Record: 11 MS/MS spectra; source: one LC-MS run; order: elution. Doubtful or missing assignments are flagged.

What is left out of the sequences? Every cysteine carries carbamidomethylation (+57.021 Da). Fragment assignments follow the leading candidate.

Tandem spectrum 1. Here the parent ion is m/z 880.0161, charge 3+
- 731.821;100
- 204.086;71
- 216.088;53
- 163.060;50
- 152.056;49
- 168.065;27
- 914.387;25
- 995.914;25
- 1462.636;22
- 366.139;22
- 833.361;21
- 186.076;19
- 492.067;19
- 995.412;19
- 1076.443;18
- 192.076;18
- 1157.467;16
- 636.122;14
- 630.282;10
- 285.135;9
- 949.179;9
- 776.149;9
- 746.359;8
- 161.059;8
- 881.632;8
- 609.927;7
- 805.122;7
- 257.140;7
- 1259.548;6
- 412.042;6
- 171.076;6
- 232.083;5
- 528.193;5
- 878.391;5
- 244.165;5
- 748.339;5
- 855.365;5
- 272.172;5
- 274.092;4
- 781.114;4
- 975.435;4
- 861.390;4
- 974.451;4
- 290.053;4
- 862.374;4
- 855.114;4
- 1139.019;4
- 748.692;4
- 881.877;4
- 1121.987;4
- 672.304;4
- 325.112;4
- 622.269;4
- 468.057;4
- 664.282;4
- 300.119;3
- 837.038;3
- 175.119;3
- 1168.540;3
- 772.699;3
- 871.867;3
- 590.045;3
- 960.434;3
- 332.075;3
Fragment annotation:
mz,ion
175.119,y1
272.172,y2
746.359,y7
861.390,y8
975.435,y9
285.135,b2
257.140,a2
168.065,HexNAc-2H2O
186.076,HexNAc-H2O
204.086,HexNAc
366.139,HexHexNAc
528.193,Hex2HexNAc
609.927,Y3 3+
630.282,Y0 2+
731.821,Y1 2+
833.361,Y2 2+
914.387,Y3 2+
995.412,Y4 2+
1076.443,Y5 2+
1259.548,Y0
1462.636,Y1
995.914,Y4 2+ isotope
Assignment: HFN(+1378.48)DSGACVPR (confidence 0.90)
Calculated mass: 2637.0270 Da | Order not shown by the fragments: H1-F2, S5-V9

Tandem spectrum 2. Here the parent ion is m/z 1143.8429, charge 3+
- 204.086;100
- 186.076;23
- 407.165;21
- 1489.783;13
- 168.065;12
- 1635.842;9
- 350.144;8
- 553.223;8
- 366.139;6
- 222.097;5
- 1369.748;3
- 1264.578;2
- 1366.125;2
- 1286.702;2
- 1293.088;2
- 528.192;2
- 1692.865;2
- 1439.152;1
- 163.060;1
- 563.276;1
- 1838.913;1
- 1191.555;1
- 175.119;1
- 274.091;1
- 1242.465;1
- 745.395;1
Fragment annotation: no ion series assigned
Assignment: unassigned

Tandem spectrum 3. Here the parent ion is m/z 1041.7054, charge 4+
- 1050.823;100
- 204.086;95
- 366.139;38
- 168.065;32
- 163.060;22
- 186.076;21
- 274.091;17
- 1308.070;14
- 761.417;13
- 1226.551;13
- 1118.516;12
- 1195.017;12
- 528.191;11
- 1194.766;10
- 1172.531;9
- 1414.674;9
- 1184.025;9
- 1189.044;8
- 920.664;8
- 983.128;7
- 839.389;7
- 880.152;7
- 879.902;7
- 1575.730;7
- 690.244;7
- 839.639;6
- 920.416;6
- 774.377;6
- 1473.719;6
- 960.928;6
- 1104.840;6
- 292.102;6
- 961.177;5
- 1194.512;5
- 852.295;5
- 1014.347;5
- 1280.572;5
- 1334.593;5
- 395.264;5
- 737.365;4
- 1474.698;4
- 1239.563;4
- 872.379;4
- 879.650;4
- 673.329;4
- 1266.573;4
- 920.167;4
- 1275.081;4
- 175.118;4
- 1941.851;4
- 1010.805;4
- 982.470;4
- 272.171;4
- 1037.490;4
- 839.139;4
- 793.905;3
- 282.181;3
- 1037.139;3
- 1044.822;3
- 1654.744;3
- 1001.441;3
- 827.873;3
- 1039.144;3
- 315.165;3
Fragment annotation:
mz,ion
175.118,y1
272.171,y2
793.905,y14 2+
315.165,b3
673.329,b6
774.377,b7
1195.017,b22-H2O 2+
168.065,HexNAc-2H2O
186.076,HexNAc-H2O
204.086,HexNAc
366.139,HexHexNAc
528.191,Hex2HexNAc
839.139,Y2 4+
879.650,Y3 4+
920.167,Y4 4+
983.128,Y0 3+
1050.823,Y1 3+
1118.516,Y2 3+
1172.531,Y3 3+
1226.551,Y4 3+
1280.572,Y5 3+
1575.730,Y1 2+
839.389,Y2 4+ isotope
839.639,Y2 4+ 2nd isotope
879.902,Y3 4+ isotope
880.152,Y3 4+ 2nd isotope
920.416,Y4 4+ isotope
920.664,Y4 4+ 2nd isotope
Assignment: KGETWATPNCSEATCEGNNVISLRPR plus an N-glycan near 1216 Da; its composition is open (confidence 0.90)

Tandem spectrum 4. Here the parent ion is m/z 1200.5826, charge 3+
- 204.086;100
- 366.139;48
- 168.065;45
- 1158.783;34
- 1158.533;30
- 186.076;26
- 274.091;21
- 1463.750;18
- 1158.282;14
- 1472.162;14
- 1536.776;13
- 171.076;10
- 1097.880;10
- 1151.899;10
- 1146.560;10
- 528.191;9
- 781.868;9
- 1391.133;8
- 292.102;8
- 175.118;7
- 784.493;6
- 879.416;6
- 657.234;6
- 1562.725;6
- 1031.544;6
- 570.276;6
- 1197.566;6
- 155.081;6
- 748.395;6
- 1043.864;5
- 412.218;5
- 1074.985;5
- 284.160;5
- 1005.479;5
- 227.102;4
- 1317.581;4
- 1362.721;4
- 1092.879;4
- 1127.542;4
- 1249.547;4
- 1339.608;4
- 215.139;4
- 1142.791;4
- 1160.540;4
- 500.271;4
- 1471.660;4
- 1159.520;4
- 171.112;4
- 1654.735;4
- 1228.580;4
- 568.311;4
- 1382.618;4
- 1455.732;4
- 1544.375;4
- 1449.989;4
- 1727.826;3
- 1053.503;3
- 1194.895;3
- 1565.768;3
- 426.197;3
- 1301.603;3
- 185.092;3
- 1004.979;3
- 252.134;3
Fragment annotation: no ion series assigned
Assignment: no peptide assigned

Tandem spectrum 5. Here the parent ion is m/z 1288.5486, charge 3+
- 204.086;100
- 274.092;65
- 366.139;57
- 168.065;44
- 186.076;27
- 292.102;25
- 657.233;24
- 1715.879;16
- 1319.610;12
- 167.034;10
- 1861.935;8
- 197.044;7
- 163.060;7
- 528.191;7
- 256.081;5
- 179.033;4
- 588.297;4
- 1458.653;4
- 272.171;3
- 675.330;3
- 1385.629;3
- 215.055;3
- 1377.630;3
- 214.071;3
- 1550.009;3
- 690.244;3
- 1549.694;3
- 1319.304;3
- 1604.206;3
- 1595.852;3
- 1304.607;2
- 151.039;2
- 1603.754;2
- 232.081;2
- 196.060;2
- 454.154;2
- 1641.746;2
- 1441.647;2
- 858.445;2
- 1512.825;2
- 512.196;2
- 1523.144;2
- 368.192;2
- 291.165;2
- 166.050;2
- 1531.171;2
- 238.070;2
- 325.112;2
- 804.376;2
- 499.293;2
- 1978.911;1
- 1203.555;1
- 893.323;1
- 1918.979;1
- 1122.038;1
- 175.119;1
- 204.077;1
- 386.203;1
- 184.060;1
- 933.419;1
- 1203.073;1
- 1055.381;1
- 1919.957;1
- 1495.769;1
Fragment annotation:
mz,ion
175.119,y1
272.171,y2
499.293,y4
168.065,HexNAc-2H2O
186.076,HexNAc-H2O
204.086,HexNAc
274.092,NeuAc-H2O
292.102,NeuAc
366.139,HexHexNAc
512.196,HexHexNAcFuc
528.191,Hex2HexNAc
657.233,HexHexNAcNeuAc
858.445,Y1 2+
1122.038,Y4 2+
1203.073,Y5 2+
1512.825,Y0
1715.879,Y1
1861.935,Y1+Fuc
1918.979,Y2
386.203,internal SLAN
Assignment: ITDIEN(+2350.83)GSLANIPR (confidence 0.90)
Calculated mass: 3862.6247 Da | Order not shown by the fragments: I1-A10, N11-I12

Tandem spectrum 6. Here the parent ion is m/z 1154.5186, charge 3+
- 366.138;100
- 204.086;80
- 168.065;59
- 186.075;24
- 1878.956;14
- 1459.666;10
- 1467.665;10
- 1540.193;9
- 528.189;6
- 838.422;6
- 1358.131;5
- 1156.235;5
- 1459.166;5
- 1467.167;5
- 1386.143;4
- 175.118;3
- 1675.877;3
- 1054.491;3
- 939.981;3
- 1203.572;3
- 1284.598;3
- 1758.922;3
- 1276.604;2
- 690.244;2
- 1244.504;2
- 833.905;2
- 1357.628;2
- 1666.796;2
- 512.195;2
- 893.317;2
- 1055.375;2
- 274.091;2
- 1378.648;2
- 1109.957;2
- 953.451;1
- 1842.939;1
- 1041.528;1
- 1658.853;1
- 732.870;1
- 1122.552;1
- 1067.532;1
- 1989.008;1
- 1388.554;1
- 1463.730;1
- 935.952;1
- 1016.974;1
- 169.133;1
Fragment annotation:
mz,ion
175.118,y1
838.422,y6
953.451,y7
1054.491,y8
1463.730,y12
168.065,HexNAc-2H2O
186.075,HexNAc-H2O
204.086,HexNAc
366.138,HexHexNAc
528.189,Hex2HexNAc
939.981,Y1 2+
1041.528,Y2 2+
1122.552,Y3 2+
1203.572,Y4 2+
1284.598,Y5 2+
1675.877,Y0
1878.956,Y1
Assignment: VLPVNVTDYCQLVR, glycosylated (about 1785 Da of glycan, composition uncertain), taking the precursor as the M+1 isotope peak (confidence 0.90)

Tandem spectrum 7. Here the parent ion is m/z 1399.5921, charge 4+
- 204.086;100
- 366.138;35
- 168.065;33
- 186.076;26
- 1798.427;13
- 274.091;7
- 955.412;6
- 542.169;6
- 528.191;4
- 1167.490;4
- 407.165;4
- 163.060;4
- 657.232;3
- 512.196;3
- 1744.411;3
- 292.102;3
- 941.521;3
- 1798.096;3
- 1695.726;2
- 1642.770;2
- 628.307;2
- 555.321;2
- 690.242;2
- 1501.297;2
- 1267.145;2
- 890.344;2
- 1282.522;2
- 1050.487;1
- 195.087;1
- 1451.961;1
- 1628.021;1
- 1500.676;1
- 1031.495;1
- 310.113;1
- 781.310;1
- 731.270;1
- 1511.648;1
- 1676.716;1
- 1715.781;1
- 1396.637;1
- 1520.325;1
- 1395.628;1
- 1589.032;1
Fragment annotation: no ion series assigned
Assignment: unknown

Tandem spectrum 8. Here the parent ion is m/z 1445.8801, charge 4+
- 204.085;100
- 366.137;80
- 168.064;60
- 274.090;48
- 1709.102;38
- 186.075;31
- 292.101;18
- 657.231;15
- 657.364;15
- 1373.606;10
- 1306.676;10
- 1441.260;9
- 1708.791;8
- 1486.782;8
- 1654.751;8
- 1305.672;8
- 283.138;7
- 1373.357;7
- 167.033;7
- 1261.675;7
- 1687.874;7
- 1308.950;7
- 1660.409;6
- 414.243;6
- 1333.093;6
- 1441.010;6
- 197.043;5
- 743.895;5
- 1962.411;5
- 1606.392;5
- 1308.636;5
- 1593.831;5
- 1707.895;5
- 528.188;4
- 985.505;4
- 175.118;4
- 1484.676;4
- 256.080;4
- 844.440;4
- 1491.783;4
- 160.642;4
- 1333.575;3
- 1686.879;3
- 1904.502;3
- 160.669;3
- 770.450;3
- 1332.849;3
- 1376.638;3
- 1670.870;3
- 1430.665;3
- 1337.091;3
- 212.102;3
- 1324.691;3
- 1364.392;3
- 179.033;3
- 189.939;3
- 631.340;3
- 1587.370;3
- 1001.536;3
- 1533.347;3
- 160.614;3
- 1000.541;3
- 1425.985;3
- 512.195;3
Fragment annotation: no ion series assigned
Assignment: unknown

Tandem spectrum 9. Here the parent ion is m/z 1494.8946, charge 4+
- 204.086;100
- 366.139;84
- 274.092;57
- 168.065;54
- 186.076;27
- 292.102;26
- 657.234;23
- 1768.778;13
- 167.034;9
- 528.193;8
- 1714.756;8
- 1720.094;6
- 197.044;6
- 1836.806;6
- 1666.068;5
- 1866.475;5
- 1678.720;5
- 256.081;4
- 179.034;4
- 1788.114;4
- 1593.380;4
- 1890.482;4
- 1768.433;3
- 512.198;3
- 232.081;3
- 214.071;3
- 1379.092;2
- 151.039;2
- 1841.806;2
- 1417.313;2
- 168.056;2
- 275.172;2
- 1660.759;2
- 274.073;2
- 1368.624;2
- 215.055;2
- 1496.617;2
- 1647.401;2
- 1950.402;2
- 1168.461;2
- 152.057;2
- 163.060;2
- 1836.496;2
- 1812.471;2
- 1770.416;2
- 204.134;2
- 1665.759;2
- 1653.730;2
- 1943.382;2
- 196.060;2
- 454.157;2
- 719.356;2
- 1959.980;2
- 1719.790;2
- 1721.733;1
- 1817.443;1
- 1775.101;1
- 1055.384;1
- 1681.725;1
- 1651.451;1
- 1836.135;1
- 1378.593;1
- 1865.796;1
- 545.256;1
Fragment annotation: no ion series assigned
Assignment: unassigned

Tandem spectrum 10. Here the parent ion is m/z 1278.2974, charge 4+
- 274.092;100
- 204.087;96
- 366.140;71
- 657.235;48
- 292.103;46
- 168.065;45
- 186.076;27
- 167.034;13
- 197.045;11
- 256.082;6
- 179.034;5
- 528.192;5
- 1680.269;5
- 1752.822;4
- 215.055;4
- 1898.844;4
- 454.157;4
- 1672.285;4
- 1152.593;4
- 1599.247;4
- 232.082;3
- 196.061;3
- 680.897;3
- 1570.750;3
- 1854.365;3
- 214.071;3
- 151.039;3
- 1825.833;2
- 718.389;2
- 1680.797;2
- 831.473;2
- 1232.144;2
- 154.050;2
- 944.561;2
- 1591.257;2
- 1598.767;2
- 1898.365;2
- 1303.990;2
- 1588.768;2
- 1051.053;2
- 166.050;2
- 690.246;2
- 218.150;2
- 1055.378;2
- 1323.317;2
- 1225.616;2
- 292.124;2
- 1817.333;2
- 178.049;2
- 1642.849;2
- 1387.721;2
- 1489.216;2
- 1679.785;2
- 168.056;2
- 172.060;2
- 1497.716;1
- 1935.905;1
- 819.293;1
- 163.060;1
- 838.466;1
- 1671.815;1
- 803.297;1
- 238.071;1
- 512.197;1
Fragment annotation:
mz,ion
218.150,y2
718.389,y6
831.473,y7
944.561,y8
168.065,HexNAc-2H2O
186.076,HexNAc-H2O
204.087,HexNAc
274.092,NeuAc-H2O
292.103,NeuAc
366.140,HexHexNAc
512.197,HexHexNAcFuc
528.192,Hex2HexNAc
657.235,HexHexNAcNeuAc
1051.053,Y0 2+
1152.593,Y1 2+
1225.616,Y1+Fuc 2+
Assignment: VLSN(+3007.06)NSDANLELINTWVAK selected as M+2 (confidence 0.90)
Calculated mass: 5107.1431 Da | Order not shown by the fragments: V1-E11, N14-V17, A18-K19

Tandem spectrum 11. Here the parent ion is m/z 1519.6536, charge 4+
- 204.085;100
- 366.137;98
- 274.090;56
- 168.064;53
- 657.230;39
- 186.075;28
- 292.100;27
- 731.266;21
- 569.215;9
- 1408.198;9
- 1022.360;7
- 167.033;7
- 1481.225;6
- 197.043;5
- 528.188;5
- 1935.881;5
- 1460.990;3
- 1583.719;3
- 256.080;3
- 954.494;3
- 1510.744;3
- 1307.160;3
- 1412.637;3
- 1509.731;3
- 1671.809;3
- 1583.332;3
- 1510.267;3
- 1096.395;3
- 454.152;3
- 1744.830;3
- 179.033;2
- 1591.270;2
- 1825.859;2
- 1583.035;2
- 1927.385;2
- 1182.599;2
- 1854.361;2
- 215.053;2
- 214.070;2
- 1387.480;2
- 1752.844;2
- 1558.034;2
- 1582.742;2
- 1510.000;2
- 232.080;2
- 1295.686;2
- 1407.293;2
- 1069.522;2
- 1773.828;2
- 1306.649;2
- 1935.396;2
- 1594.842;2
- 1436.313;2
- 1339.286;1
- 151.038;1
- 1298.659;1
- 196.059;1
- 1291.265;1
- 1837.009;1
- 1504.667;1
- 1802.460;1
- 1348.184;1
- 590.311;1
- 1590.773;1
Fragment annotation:
mz,ion
590.311,y5
954.494,y8
1069.522,y9
1182.599,y10
1295.686,y11
1594.842,y13
168.064,HexNAc-2H2O
186.075,HexNAc-H2O
204.085,HexNAc
274.090,NeuAc-H2O
292.100,NeuAc
366.137,HexHexNAc
528.188,Hex2HexNAc
657.230,HexHexNAcNeuAc
1408.198,Y1 2+
1481.225,Y1+Fuc 2+
1509.731,Y2 2+
1590.773,Y3 2+
1591.270,Y3 2+ isotope
Assignment: AFENVTDLQWLILDHNLLENSK, glycosylated (about 3463 Da of glycan, composition uncertain) (confidence 0.90)

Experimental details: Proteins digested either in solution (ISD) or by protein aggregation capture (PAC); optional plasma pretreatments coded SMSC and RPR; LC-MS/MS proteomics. Digestion: trypsin. Fragmentation = HCD.